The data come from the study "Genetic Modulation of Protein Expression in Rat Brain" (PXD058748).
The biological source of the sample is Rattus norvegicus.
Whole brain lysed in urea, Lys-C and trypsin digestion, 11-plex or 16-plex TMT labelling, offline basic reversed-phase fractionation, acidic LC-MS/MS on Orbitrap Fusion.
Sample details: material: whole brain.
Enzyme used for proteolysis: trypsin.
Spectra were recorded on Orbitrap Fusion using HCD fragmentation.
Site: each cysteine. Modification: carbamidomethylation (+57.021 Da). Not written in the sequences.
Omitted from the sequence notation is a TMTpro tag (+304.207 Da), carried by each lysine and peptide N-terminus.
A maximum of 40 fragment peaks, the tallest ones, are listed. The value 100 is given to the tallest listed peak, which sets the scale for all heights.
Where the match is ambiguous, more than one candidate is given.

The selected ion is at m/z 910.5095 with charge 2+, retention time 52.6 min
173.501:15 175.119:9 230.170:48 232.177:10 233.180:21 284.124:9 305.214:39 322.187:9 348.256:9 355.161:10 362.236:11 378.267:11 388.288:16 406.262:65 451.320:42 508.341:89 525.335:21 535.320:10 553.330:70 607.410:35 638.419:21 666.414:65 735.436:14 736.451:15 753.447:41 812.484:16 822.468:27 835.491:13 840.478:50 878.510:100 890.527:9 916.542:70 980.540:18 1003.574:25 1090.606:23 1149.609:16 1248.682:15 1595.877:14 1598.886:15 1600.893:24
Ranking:
1. TFLSSPM[+15.9949]EVGK - 99%
Modifications: oxidation on M7; Molecular formula: C69[13C]14H136N14[15N]4O24S; Monoisotopic mass: 1819.0047 Da; Precursor mass error: -0.1 ppm; Matched intensity: 79%; Taxon: Rattus norvegicus; Observed mass: 1819.004 Da; Order taken from the database: P6-M7
Marked peaks:
- 305.21: cleaved tag
- 378.27: a1
- 406.26: b1
- 451.32: y1
- 508.34: y2
- 525.34: a2
- 535.32: b2-H2O
- 553.33: b2
- 607.41: y3
- 638.42: a3
- 666.41: b3
- 735.44: b4-H2O
- 736.45: y4
- 753.45: b4
- 812.48: a5
- 822.47: b5-H2O
- 840.48: b5
- 878.51: parent-CH4SO 2+
- 916.54: y6-CH4SO
- 980.54: y6
- 1003.57: y7-CH4SO
- 1090.61: y8-CH4SO
- 1149.61: b8-CH4SO
- 1248.68: b9-CH4SO